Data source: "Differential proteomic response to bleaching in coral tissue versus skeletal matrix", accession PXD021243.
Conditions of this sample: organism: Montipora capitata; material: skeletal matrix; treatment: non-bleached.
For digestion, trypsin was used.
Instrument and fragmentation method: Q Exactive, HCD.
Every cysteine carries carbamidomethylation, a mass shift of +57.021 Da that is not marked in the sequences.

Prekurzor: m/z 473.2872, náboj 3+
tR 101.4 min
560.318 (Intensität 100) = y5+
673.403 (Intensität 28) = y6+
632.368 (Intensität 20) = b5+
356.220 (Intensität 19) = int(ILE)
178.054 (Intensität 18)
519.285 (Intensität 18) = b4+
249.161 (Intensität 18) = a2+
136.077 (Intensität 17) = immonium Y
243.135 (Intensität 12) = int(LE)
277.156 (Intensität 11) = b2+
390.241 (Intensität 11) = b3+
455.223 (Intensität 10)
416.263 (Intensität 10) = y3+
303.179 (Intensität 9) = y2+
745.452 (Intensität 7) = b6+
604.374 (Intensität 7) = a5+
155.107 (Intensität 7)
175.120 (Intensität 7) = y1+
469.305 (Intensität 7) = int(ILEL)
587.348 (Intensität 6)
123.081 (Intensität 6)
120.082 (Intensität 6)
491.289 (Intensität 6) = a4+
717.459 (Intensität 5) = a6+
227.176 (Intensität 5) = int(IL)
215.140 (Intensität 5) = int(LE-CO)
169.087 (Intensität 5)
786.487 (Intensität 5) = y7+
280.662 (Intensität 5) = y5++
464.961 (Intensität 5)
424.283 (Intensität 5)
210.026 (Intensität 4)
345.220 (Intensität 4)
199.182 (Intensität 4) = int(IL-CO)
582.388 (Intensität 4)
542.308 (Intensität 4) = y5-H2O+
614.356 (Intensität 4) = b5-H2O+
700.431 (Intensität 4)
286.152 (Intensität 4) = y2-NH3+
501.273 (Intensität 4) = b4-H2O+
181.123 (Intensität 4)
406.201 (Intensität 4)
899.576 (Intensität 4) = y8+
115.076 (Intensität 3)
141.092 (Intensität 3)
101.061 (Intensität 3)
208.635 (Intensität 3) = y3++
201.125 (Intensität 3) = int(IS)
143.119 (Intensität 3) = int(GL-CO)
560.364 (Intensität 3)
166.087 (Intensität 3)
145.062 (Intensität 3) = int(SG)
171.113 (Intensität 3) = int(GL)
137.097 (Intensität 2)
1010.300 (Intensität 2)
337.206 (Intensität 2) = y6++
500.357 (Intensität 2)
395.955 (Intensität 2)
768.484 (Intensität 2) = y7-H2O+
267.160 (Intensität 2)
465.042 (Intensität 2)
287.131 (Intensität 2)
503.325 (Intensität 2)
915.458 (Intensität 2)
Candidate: YILELLISGLQR
Confidence: 0.99
Precursor neutral mass: 1416.840 Da